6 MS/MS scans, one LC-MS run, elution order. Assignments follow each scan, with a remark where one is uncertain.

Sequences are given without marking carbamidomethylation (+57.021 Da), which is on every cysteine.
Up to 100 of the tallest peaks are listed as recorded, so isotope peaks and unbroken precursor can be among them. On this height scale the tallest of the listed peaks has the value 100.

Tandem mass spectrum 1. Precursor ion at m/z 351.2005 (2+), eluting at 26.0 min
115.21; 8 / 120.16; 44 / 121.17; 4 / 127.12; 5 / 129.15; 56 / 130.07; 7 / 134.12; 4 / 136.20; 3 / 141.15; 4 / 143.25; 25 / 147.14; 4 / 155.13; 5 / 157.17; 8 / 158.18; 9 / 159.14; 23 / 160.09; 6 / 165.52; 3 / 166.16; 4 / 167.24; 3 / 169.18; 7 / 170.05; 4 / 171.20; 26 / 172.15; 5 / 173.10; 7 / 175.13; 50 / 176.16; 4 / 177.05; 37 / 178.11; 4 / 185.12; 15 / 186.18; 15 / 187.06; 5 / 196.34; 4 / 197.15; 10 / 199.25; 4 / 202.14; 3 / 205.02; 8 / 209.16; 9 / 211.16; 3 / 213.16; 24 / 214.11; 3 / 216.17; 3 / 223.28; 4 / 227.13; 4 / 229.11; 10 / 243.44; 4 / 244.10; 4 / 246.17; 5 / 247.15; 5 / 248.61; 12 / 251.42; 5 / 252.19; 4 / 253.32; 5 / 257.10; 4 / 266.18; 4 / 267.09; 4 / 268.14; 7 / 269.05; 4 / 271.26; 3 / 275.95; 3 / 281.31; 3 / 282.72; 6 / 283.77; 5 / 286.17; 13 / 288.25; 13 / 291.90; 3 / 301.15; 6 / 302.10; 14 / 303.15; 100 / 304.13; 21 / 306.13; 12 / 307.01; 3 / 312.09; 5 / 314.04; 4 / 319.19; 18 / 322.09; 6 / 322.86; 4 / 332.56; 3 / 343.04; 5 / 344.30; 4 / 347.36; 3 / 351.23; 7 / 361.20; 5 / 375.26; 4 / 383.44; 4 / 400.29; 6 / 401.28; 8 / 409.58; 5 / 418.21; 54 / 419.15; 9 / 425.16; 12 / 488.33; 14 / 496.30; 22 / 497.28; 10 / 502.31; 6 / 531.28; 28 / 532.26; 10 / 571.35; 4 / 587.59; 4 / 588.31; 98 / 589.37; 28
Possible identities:
- LGLDGAR (confidence 90%)
Annotation:
mz,ion
157.17,y1-H2O+
171.20,b2+
175.13,y1+
229.11,y2-NH3+
246.17,y2+
286.17,y3-NH3+
303.15,y3+
418.21,y4+
419.15,y4+ M+1
531.28,y5+
532.26,y5+ M+1
588.31,y6+
589.37,y6+ M+1

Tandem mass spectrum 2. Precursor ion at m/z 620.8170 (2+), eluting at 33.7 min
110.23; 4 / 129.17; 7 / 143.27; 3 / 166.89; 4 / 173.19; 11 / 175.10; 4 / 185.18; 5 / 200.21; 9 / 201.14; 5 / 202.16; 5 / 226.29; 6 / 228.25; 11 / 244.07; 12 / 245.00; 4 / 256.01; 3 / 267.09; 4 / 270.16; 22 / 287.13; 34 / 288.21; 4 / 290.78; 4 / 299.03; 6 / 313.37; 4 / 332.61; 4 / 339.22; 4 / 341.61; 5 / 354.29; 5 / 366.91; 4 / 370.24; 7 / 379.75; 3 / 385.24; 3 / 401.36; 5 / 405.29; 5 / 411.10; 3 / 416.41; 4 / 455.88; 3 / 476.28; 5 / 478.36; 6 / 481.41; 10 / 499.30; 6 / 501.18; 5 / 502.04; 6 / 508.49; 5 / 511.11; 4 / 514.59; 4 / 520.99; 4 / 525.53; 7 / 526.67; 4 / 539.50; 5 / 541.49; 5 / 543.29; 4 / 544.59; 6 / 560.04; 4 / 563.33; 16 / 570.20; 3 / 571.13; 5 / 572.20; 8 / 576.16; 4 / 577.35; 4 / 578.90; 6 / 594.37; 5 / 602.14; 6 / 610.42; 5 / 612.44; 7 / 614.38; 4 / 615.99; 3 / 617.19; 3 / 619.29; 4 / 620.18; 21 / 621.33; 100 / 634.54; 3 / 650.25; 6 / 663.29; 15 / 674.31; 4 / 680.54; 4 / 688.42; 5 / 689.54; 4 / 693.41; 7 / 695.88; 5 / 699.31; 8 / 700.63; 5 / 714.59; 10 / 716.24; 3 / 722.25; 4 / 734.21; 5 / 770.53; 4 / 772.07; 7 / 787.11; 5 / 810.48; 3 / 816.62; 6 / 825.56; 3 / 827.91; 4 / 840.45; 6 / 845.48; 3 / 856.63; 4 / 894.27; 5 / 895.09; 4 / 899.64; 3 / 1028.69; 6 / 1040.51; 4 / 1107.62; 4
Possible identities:
- VCRFDFGLAR (confidence 50%)
- other (confidence 50%)
Annotation:
mz,ion
175.10,y1+
228.25,y2-H2O+
563.33,y5+ or b4+

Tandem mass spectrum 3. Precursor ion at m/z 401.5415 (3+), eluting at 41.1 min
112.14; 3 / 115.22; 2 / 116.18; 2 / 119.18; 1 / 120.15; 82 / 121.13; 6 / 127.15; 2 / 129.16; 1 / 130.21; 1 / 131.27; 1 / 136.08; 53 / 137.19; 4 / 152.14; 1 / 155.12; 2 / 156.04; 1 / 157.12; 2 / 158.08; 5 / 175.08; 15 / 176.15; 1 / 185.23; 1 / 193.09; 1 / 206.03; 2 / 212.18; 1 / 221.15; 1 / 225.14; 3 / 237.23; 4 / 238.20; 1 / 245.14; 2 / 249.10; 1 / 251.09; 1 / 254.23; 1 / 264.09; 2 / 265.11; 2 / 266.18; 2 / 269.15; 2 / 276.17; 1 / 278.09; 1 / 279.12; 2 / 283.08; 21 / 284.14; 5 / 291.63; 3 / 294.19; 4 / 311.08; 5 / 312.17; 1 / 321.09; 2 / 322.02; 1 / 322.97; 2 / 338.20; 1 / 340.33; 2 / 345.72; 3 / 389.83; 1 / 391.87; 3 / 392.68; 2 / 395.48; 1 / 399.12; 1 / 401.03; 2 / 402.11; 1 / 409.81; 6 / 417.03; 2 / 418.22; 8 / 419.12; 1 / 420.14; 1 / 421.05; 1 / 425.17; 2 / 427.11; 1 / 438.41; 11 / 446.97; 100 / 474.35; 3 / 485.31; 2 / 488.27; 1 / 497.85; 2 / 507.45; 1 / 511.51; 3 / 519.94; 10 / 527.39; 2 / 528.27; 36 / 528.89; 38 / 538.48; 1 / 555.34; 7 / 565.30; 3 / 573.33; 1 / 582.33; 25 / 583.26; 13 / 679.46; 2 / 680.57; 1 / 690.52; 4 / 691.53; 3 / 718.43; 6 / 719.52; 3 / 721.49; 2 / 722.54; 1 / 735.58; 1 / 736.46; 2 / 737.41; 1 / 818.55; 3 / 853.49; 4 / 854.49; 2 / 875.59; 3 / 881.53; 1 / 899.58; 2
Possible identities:
- FYGPRPFYR (confidence 95%)
Annotation:
mz,ion
120.15,imm F
136.08,imm Y
158.08,y1-NH3+
175.08,y1+
283.08,a2+
291.63,y4++
418.22,y6++
438.41,y7-NH3++
446.97,y7++
519.94,y8-NH3++
528.27,y8++
582.33,y4+
718.43,b6+
719.52,b6+ M+1

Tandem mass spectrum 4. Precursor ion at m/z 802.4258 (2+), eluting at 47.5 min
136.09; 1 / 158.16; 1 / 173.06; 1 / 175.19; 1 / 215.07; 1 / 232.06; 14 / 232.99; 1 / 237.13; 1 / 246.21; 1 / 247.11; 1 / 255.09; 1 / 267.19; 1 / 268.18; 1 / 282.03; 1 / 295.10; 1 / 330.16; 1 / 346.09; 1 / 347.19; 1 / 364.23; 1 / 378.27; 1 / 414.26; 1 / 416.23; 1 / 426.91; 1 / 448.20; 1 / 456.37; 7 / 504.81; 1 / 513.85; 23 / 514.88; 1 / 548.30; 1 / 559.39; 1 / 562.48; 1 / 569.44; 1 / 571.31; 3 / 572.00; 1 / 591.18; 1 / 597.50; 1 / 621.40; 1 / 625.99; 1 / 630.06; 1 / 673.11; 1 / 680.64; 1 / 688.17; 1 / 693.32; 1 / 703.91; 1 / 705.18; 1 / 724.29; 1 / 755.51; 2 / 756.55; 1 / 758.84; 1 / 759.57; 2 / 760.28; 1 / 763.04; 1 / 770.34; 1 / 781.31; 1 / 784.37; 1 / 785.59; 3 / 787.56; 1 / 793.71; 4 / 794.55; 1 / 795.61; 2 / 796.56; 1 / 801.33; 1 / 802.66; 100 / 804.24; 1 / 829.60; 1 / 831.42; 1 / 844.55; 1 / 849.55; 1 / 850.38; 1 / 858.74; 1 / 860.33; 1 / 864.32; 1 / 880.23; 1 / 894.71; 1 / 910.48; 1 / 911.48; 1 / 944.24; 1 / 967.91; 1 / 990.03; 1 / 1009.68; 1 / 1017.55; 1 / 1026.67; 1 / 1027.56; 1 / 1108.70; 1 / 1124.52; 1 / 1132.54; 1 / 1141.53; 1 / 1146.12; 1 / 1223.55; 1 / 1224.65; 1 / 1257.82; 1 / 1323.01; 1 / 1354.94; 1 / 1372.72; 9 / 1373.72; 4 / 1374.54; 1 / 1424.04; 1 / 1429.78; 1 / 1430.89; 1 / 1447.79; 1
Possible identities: not identified

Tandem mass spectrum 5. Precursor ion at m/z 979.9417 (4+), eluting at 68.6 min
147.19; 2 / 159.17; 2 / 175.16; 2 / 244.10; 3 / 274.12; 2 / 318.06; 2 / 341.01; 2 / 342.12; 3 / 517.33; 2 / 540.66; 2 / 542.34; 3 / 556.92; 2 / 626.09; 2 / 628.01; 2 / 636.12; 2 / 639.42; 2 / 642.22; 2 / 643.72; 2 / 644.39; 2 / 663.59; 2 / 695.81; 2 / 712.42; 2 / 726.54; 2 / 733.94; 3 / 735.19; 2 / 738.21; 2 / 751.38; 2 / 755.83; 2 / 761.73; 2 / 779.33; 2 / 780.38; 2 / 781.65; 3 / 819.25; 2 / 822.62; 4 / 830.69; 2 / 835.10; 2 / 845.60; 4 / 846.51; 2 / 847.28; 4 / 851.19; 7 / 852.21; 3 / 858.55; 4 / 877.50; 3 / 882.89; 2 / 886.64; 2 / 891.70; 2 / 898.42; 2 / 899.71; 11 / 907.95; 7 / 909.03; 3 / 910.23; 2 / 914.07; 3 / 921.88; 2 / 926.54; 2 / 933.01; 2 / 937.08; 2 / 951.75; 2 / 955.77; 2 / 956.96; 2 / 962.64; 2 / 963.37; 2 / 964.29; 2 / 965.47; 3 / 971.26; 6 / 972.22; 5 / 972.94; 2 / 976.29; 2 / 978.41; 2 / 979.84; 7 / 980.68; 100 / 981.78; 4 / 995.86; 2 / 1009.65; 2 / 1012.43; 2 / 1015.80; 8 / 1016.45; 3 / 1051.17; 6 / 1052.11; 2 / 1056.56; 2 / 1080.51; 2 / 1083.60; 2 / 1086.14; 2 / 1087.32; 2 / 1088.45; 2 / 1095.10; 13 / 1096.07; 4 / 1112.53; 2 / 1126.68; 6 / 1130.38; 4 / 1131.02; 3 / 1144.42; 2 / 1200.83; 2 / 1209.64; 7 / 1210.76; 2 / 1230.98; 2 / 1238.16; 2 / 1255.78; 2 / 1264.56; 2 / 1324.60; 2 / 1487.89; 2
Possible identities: no reliable match

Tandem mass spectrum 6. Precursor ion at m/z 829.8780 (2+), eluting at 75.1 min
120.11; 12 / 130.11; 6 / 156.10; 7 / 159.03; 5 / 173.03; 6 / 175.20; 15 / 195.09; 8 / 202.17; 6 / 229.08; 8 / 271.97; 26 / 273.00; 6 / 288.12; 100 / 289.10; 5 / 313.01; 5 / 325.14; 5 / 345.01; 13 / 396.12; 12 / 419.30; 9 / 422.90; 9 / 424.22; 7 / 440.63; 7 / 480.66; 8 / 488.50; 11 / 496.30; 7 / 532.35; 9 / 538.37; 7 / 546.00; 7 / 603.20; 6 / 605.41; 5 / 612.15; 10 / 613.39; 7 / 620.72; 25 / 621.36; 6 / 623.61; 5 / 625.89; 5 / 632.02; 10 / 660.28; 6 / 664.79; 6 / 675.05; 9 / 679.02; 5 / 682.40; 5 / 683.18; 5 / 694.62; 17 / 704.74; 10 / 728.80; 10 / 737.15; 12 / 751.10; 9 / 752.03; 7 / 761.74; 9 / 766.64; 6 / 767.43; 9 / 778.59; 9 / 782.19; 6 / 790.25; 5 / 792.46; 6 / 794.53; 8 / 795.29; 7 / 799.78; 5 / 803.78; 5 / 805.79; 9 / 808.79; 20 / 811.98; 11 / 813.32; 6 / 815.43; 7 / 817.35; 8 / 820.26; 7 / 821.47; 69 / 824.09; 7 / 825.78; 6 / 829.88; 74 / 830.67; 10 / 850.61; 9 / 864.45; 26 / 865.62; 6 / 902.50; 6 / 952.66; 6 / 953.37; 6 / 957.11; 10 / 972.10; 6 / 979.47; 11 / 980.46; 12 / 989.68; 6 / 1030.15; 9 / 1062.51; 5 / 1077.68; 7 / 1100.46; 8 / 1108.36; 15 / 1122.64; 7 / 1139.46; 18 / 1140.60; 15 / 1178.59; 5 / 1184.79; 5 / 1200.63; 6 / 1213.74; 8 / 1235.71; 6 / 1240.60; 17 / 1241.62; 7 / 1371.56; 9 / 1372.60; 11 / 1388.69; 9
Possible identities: unidentified

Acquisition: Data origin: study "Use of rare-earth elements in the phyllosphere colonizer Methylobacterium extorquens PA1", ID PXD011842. Sample origin: Methylorubrum extorquens PA1. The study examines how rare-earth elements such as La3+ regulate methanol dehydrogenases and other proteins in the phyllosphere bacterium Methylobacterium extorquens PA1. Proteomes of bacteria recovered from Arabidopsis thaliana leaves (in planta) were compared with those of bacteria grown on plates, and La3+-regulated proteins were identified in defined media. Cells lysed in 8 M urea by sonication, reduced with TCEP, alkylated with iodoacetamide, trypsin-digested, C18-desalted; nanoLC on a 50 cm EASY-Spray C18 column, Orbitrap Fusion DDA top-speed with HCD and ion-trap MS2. Sample details: strain: PA1; material: bacterial cells; setting: in planta (Arabidopsis thaliana phyllosphere). The digesting enzyme was trypsin. How were the spectra acquired? On Orbitrap Fusion, using HCD. Fragment tolerance: 0.5 m/z.